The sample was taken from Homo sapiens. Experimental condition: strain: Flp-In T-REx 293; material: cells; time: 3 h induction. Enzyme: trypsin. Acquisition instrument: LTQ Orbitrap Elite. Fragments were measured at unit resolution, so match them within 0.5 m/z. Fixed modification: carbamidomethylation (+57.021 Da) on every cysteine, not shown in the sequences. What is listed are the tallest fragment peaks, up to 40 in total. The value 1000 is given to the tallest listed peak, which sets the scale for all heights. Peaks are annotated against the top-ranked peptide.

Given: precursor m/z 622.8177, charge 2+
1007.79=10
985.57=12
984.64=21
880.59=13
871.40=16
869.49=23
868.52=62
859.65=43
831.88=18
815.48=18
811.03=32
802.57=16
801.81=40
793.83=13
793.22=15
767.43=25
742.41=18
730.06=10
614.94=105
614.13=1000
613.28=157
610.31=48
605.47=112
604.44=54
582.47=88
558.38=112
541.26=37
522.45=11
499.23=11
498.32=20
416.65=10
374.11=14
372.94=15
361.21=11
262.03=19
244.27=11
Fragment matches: 498.32 [y4]; 613.28 [y5 +D]; 984.64 [y8 +LEE]; 604.44 [a5]; 614.13 [precursor-H2O++]; 985.57 [y8 iso1]
ID: QK(+4)LEEDAEM(ox)K(+4) - confident
Mods: a SILAC label on K2, oxidation on M9 and a SILAC label on K10
Molecular formula: C50H77[2H]8N13O21S
Calculated mass: 1243.6206 Da
Share of listed intensity explained: 56%
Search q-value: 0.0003
Protein: Lupus La protein (SSB, P05455)
Taxon: Homo sapiens